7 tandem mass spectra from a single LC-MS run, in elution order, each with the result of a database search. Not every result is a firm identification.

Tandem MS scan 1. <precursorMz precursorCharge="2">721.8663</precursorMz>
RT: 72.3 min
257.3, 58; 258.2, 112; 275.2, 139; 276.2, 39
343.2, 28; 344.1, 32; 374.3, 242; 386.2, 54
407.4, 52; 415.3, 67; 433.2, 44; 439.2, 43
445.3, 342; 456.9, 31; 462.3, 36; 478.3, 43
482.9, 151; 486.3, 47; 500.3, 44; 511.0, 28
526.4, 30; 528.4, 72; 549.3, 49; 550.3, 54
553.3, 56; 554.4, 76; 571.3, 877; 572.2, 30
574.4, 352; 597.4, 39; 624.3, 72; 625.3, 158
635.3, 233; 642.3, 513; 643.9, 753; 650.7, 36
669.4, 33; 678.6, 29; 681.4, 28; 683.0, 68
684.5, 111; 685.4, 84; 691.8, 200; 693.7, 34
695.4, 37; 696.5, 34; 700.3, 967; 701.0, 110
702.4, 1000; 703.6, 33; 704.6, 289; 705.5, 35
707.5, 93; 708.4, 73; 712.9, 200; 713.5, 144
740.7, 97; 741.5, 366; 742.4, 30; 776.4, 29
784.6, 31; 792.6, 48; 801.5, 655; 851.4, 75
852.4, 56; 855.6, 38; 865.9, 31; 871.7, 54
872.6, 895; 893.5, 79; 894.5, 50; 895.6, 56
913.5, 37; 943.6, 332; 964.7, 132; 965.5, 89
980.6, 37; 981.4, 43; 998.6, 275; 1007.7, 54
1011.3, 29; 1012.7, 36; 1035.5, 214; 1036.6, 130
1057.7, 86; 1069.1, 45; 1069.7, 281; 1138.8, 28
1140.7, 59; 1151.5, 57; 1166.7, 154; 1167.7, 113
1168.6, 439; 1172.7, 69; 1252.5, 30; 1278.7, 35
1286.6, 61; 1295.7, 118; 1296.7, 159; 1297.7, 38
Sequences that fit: {"[Carbamyl]-LNDNAAVQEAVQK": "90%"}
Fragment matches: y2-H2O at 257.3, y2-NH3 at 258.2, y2 at 275.2, y3 at 374.3, b3 at 386.2, y4 at 445.3, b4 at 500.3, b5-H2O at 553.3, b5-NH3 at 554.4, b5 at 571.3, b5 M+1 at 572.2, y5 at 574.4, b6-H2O at 624.3, b6-NH3 at 625.3, b6 at 642.3, y12(2+) at 643.9, y6-H2O at 684.5, y6 at 702.4, y6 M+1 at 703.6, p-H2O(2+) at 712.9, b7 at 741.5, b7 M+1 at 742.4, y7 at 801.5, b8-H2O at 851.4, y8 at 872.6, y9 at 943.6, b9-H2O at 980.6, b9-NH3 at 981.4, b9 at 998.6, y10 at 1057.7, b10 at 1069.7, a11 at 1140.7, b11-NH3 at 1151.5, b11 at 1168.6, y11 at 1172.7, b12-H2O at 1278.7, b12 at 1296.7, b12 M+1 at 1297.7

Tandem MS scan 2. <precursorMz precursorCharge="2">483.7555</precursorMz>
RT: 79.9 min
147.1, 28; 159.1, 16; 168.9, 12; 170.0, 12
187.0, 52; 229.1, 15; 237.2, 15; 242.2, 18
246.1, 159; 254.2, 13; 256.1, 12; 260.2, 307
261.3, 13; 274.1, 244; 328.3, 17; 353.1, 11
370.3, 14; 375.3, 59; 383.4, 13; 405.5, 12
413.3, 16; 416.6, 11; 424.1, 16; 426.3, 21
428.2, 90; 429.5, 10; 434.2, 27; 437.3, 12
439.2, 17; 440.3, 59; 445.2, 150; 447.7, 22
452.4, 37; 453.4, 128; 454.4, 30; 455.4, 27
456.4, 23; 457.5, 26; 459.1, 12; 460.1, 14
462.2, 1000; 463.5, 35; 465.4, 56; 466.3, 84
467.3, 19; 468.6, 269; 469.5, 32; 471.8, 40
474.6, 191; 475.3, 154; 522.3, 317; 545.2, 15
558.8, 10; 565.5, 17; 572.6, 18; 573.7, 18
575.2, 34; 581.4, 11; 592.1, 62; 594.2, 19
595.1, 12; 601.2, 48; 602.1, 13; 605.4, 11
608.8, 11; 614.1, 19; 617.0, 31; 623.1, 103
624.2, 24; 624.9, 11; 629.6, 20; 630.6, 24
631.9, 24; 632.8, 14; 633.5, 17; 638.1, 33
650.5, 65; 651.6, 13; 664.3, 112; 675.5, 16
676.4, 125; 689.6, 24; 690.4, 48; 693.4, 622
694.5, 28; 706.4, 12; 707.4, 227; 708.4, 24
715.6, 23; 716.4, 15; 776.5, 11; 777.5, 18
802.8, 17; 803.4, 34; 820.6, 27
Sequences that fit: {"SWK[Carbamyl]FDIK": "90%"}
Fragment matches: y1 at 147.1, a2 at 246.1, y2 at 260.2, b2 at 274.1, y3 at 375.3, b3-NH3 at 428.2, y6(2+) at 440.3, b3 at 445.2, p-H2O(2+) at 474.6, y4 at 522.3, b4-NH3 at 575.2, y5-NH3 at 676.4, y5 at 693.4, y5 M+1 at 694.5, b5 at 707.4, b5 M+1 at 708.4, b6-NH3 at 803.4, b6 at 820.6

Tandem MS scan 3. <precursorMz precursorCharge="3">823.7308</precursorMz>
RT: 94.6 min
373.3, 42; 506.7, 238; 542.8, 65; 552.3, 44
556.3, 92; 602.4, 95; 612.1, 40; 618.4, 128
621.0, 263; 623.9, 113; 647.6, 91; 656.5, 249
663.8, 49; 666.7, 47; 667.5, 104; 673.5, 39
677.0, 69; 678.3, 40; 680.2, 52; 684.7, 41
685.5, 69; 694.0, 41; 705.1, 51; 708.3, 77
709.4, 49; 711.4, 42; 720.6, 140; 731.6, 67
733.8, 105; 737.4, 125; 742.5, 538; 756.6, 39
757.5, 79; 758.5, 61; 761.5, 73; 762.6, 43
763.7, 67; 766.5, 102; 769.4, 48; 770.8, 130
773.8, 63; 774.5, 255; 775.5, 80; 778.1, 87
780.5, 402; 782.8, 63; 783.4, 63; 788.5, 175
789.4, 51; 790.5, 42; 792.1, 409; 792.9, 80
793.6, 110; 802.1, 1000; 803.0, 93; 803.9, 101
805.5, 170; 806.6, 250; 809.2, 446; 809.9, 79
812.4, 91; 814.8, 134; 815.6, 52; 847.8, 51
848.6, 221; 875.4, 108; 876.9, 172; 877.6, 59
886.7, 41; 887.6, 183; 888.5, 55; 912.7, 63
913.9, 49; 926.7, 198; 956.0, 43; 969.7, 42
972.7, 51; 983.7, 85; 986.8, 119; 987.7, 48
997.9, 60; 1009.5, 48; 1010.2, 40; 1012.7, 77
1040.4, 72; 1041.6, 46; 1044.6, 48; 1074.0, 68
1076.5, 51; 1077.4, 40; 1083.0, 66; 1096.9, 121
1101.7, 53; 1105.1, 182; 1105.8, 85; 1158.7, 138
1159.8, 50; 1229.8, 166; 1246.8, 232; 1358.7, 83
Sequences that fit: {"[Carbamyl]-GEDFVRGAHVEAGDVLGVNNEKN": "60%"}
Fragment matches: y3-NH3 at 373.3, b10(2+) or y16(3+) at 556.3, y5 at 618.4, b11(2+) at 621.0, b12-H2O(2+) at 647.6, b12(2+) at 656.5, y14-H2O(2+) at 720.6, b21(3+) at 737.4, b14(2+) at 742.5, y7 at 774.5, y7 M+1 at 775.5, b15(2+) at 792.1, b16(2+) at 848.6, b8 at 875.4, b17(2+) at 876.9, y8 at 887.6, y8 M+1 at 888.5, b18(2+) at 926.7, b19(2+) at 983.7, b9 at 1012.7, y10 at 1101.7, b21(2+) at 1105.1, y11 at 1158.7, y11 M+1 at 1159.8, y12 at 1229.8, y13 at 1358.7

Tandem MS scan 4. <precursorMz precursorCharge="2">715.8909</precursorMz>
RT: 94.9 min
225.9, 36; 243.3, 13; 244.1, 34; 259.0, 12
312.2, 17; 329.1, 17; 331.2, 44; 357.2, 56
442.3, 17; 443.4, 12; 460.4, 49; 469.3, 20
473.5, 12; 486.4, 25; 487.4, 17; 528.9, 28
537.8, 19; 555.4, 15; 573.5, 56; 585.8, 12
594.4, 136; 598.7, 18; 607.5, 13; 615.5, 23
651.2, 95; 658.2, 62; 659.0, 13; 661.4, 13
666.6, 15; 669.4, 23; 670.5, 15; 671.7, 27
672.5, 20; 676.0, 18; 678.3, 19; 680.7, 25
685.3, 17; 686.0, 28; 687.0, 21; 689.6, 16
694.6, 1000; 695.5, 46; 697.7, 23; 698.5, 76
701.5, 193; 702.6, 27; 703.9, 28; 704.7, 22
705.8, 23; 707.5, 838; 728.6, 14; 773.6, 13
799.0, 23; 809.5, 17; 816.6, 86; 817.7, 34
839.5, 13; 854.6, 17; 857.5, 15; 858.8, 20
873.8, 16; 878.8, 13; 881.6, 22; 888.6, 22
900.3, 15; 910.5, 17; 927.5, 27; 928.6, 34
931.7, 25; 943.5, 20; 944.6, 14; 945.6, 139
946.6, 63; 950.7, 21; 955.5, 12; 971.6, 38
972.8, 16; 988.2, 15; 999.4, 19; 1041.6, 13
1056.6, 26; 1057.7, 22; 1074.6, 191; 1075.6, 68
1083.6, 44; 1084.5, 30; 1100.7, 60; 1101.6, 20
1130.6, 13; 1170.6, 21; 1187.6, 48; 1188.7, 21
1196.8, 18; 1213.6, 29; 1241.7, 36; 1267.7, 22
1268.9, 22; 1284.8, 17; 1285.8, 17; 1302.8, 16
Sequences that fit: {"[Carbamyl]-SLLEEDKIELAK": "80%"}
Fragment matches: b2 at 244.1, y3 at 331.2, b3 at 357.2, y4 at 460.4, b4 at 486.4, y5 at 573.5, y10(2+) at 594.4, b5 at 615.5, y11(2+) at 651.2, y6 at 701.5, y6 M+1 at 702.6, y7 at 816.6, y7 M+1 at 817.7, y8-H2O at 927.5, y8-NH3 at 928.6, y8 at 945.6, y8 M+1 at 946.6, b8 at 971.6, y9-H2O at 1056.6, y9 at 1074.6, y9 M+1 at 1075.6, b9-NH3 at 1083.6, b9-NH3 M+1 at 1084.5, b9 at 1100.7, b9 M+1 at 1101.6, y10-NH3 at 1170.6, y10 at 1187.6, y10 M+1 at 1188.7, b10 at 1213.6, b11-NH3 at 1267.7

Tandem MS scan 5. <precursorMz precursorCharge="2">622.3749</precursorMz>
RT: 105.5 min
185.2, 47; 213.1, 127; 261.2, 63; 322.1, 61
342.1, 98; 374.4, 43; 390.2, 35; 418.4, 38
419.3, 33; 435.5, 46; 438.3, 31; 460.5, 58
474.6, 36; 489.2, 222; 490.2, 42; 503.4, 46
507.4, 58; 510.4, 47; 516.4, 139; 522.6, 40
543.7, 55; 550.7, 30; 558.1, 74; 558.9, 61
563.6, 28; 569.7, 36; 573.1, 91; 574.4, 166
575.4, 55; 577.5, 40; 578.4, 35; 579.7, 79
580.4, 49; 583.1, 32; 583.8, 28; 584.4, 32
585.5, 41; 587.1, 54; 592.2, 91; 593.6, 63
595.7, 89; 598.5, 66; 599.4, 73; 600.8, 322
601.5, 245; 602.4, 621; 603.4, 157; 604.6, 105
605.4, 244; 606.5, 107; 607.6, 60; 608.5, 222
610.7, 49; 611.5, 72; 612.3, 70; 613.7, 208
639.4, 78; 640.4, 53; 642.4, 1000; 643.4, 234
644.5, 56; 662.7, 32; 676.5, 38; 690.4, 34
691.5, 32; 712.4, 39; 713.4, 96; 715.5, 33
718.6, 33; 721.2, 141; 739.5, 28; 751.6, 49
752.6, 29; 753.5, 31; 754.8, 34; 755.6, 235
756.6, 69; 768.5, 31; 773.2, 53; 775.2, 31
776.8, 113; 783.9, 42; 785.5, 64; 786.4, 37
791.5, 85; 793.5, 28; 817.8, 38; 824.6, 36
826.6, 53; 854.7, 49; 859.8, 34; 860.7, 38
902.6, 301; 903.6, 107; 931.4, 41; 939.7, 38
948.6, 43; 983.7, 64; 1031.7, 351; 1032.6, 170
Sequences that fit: {"VIEFLPK[Carbamyl]LGGK": "90%"}
Fragment matches: a2 at 185.2, b2 at 213.1, y3 at 261.2, b3 at 342.1, y4 at 374.4, b4 at 489.2, b4 M+1 at 490.2, y9(2+) at 516.4, y10(2+) at 573.1, a5 at 574.4, b5-H2O at 584.4, b5 at 602.4, b5 M+1 at 603.4, p-H2O(2+) at 613.7, y6 at 642.4, y6 M+1 at 643.4, y7 at 755.6, y7 M+1 at 756.6, y8 at 902.6, y8 M+1 at 903.6, b8 at 983.7, y9 at 1031.7, y9 M+1 at 1032.6

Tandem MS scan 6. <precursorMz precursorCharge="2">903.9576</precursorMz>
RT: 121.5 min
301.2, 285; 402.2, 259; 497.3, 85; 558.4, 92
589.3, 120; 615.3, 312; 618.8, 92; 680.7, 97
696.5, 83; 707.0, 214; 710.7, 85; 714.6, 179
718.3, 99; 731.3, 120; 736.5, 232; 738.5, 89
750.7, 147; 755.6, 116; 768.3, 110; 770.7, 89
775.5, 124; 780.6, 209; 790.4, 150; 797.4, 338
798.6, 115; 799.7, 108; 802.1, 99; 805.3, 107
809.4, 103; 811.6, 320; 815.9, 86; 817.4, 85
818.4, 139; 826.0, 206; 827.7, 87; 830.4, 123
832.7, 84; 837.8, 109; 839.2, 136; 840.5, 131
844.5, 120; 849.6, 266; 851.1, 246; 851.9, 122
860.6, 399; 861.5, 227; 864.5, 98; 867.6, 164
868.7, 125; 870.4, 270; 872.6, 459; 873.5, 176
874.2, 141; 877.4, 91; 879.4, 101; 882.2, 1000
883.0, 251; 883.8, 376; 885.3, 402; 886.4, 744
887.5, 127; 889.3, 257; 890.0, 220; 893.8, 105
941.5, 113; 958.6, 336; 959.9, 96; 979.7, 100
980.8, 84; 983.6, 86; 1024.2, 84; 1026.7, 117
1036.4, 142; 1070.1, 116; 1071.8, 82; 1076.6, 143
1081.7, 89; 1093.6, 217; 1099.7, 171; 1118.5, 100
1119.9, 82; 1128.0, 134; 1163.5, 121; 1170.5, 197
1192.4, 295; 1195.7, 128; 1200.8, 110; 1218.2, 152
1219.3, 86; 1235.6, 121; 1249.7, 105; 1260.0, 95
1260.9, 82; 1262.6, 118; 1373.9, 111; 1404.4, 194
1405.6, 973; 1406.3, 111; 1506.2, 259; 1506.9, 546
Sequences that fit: {"[Carbamyl]-QMLEYGTNIVGGVTPGK": "90%"}
Fragment matches: y3 at 301.2, y4 at 402.2, y6 at 558.4, y7 at 615.3, y14(2+) or y8-H2O at 696.5, y8 at 714.6, y16(2+) at 818.4, y9 at 827.7, y10 at 941.5, b9 at 1093.6, y12 at 1099.7, b10 at 1192.4, b11 at 1249.7, y13 at 1262.6, b13 at 1405.6, b14 at 1506.9

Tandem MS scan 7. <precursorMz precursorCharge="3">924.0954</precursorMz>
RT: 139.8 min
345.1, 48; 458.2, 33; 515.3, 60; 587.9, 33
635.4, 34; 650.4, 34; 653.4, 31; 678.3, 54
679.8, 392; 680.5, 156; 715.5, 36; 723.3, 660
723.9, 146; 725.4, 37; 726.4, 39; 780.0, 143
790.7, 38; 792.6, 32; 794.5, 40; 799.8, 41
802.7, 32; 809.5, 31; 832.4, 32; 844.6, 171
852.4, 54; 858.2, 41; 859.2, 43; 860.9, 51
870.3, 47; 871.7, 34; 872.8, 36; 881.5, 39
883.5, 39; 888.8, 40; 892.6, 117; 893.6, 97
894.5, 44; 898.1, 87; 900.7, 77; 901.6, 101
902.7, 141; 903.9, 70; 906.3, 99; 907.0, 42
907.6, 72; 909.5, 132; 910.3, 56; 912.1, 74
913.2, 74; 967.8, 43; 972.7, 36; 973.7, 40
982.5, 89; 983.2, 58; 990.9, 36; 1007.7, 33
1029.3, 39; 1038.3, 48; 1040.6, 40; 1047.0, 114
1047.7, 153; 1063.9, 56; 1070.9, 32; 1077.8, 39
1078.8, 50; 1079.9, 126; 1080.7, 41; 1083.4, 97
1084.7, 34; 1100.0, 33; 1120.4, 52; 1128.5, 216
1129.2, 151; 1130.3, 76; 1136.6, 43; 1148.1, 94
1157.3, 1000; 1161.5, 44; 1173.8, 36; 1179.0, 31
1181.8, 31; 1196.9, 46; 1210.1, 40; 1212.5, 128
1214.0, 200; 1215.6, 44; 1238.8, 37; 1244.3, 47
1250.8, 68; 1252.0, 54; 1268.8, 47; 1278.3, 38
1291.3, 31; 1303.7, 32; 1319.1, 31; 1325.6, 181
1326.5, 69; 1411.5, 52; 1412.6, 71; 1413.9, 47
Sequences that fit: {"[Carbamyl]-TAELGYEYIELSPREDFC[Carbamidomethyl]PFYK": "90%"}
Fragment matches: b3 at 345.1, b4 at 458.2, b5 at 515.3, b6 at 678.3, y10(2+) at 679.8, y11(2+) at 723.3, y12(2+) at 780.0, y13(2+) at 844.6, b15(2+) at 898.1, y15(2+) at 982.5, y16(2+) at 1047.0, b9 at 1083.4, y17(2+) at 1128.5, y18-H2O(2+) at 1148.1, y18(2+) or b19(2+) at 1157.3, b10 at 1212.5, y19(2+) at 1214.0, b11 at 1325.6, b11 M+1 at 1326.5, b12 at 1412.6

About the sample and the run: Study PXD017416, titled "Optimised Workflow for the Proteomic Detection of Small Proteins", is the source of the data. This one is from Bacillus subtilis subsp. subtilis str. 168. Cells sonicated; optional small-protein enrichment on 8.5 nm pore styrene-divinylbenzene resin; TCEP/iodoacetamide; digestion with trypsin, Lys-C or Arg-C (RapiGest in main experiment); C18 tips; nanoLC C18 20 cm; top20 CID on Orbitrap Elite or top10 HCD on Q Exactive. Experimental condition: strain: 168 trp+; material: cells; extract: Lys-C digest; method: LTQ Orbitrap Elite, CID. The enzyme used for digestion was trypsin. Fragmentation was done with CID. Fragment tolerance: 0.5 m/z.